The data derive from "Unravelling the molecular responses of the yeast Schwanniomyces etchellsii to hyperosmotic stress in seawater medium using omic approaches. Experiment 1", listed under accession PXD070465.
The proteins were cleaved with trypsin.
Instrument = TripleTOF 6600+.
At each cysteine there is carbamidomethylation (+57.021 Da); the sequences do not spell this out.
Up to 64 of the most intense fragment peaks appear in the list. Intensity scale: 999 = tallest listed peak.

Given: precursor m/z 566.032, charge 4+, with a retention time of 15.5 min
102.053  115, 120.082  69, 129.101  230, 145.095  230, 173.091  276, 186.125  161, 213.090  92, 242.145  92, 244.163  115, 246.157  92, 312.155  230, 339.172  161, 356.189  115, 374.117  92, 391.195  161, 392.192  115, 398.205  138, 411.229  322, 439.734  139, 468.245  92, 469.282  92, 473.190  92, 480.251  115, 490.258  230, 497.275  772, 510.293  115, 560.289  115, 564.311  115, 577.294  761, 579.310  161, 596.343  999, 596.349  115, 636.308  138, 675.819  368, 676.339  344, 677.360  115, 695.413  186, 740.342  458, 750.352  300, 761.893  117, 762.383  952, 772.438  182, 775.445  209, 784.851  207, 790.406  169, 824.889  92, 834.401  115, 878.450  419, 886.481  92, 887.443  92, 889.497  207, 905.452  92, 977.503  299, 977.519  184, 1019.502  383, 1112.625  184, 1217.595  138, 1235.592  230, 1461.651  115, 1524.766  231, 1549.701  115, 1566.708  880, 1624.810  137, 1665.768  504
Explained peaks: {"y2": 246.157, "y5": 636.308, "y6": 750.352, "y7": 878.450, "y7++": 439.734, "y8": 977.519, "y10": 1235.592, "y11++": 675.819, "y12++": 740.342, "y13": 1566.708, "y14": 1665.768, "b2": 186.125, "b4": 398.205, "b5": 497.275, "b6": 596.343, "b7": 695.413, "y10-H2O": 1217.595, "y12-H2O": 1461.651, "b5-NH3": 480.251, "b6-NH3": 579.310, "a5": 469.282, "internal PDV": 312.155, "internal PDVV": 411.229, "internal DEEV": 473.190, "internal PDVVV": 510.293, "immonium F": 120.082}
Possible sequences:
  GKPDVVVSEDEEVKNFNEAR (prob. 0.99)
Calculated mass: 2260.0972 Da
Cleavages seen: 13 of 19
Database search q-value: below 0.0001
Precursor neutral mass: 2260.099 Da